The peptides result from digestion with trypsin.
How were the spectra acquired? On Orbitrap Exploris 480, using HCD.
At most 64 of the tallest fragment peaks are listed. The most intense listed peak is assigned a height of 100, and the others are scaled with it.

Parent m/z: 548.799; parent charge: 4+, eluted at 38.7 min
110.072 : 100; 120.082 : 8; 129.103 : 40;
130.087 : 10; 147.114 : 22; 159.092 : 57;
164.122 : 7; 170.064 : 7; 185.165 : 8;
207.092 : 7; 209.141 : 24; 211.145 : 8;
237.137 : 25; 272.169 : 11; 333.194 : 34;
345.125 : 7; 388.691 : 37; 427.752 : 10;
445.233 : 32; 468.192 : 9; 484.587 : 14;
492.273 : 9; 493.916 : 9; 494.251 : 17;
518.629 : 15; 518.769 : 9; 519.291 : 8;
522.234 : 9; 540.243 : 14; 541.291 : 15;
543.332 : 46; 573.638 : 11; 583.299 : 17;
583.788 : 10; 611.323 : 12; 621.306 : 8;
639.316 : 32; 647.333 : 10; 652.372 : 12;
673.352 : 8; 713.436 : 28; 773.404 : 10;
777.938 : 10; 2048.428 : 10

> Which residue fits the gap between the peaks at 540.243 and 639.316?
The observed gap, 99.073, agrees with the residue mass of valine (V), 99.068.

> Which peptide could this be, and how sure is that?
  HVDSTVHLFEKWGLPIWK - 99%

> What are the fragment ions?
ion	m/z
y1 +K	147.114
y2 +W	333.194
y4 +PI	543.332
y4++	272.169
y6 +GL	713.436
y10++	652.372
y12+++ +HL	518.629
b2 +HV	237.137
b5 +DST	540.243
b6 +V	639.316
b7++ +H	388.691
b8++ +L	445.233
b9++ +F	518.769
b10++ +E	583.299
b11++ +K	647.333
b12+++ +W	493.916
y1-H2O	129.103
y1-NH3	130.087
b5-H2O	522.234
b6-H2O	621.306
a2	209.141
a6	611.323
internal-LP	211.145
immonium H	110.072
immonium F	120.082
immonium W	159.092

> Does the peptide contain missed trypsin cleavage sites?
After K11; 1 in total.

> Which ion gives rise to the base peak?
At m/z 110.072 the ion is immonium H, which denotes the immonium ion of histidine.